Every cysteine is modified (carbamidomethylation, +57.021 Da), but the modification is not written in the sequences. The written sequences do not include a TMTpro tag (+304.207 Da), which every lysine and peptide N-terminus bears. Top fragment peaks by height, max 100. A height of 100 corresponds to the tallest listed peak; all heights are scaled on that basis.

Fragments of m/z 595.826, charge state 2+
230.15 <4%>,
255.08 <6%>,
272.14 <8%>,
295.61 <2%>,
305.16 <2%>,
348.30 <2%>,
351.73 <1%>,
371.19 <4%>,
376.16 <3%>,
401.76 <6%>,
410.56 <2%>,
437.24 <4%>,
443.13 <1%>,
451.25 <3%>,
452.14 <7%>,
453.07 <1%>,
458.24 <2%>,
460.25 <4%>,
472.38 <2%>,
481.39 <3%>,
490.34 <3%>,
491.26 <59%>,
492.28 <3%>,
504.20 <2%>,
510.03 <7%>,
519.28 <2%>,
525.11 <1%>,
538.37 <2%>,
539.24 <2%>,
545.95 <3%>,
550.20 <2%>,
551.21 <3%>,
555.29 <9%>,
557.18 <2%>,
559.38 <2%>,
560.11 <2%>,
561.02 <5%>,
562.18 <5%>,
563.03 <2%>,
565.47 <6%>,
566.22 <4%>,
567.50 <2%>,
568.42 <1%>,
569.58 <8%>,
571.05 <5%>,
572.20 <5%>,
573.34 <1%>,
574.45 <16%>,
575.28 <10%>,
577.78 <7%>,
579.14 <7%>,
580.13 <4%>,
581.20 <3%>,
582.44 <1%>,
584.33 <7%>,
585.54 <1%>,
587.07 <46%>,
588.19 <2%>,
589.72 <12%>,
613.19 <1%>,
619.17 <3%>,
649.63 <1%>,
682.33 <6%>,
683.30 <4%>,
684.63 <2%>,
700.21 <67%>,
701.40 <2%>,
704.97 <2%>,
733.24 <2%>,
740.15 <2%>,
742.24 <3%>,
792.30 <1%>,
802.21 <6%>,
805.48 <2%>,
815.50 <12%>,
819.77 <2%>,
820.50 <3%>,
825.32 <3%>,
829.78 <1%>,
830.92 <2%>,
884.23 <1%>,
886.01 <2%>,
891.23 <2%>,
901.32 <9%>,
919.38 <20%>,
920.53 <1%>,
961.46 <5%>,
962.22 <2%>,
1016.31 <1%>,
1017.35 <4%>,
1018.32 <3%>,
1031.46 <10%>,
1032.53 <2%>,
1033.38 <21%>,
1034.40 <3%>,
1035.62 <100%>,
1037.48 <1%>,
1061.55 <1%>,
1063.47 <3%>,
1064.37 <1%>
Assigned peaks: [(700.21, "y6"), (491.26, "b2"), (587.07, "parent-18^2"), (919.38, "b6"), (815.50, "y7"), (901.32, "b6-18"), (555.29, "y5-17"), (272.14, "y2"), (255.08, "y2-17"), (682.33, "y6-18"), (572.20, "y5"), (371.19, "y3"), (376.16, "b1"), (820.50, "b5"), (492.28, "b2 13C"), (619.17, "b3"), (701.40, "y6 13C"), (733.24, "b4"), (920.53, "b6 13C"), (573.34, "y5 13C")]
Call: ADQNSVPR [0.99]
Chemical formula: C43[13C]7H84N14[15N]2O17
Cleavages seen: 6 of 7
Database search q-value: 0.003
Species: Homo sapiens
Neutral mass: 1189.637 Da
Cleavage: one end was not made by the enzyme

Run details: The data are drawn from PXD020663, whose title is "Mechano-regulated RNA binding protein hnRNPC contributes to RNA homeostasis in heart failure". The material is from Homo sapiens. The proteins underwent trypsin digestion. Instrument: Orbitrap Fusion Lumos, CID. MS2 resolution: low (0.5 m/z tolerance).